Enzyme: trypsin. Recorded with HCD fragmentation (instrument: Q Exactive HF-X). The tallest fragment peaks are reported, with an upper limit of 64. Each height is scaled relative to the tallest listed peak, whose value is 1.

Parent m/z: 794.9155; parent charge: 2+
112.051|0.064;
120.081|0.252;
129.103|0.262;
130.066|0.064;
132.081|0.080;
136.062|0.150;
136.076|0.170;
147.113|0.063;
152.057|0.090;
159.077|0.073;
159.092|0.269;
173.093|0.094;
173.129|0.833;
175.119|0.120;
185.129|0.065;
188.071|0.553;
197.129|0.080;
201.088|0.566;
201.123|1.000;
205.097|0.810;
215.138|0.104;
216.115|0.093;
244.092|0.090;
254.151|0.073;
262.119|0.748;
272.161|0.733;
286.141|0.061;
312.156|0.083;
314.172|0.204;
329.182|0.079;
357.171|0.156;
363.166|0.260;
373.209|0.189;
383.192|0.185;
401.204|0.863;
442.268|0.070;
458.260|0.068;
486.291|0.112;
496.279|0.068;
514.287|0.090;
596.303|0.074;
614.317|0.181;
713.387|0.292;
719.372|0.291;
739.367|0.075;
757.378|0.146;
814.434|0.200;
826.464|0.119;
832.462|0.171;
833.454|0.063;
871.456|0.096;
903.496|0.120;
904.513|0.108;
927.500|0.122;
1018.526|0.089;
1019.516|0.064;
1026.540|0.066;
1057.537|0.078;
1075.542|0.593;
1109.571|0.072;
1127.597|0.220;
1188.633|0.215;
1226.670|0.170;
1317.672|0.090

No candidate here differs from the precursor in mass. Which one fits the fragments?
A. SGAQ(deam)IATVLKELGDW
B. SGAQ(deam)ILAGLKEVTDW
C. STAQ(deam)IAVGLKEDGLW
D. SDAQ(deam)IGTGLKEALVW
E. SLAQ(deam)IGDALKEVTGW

Choice E, SLAQ(deam)IGDALKEVTGW.

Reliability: very high, 99%
Peak identities:
201.123 → b2+
401.204 → b4+
173.129 → a2+
205.097 → y1+
262.119 → y2+
272.161 → b3+
1075.542 → y10+
201.088 → internal AQ(deam)
719.372 → y6+
159.092 → Imm-W
363.166 → y3+
1127.597 → b11+
1188.633 → y11+
314.172 → internal LAQ(deam)
373.209 → a4+
383.192 → b4-H2O+
832.462 → y7+
1226.670 → b12+
757.378 → b8+
903.496 → y8+
486.291 → a5+
173.093 → internal AQ(deam)-CO
244.092 → internal GDA
1317.672 → y12+
514.287 → b5+
1018.526 → y9+
1057.537 → y10-H2O+
739.367 → b8-H2O+
159.077 → internal TG
254.151 → b3-H2O+
442.268 → internal ALKE
458.260 → internal KEVT
496.279 → b5-H2O+
185.129 → internal LA
286.141 → internal IGD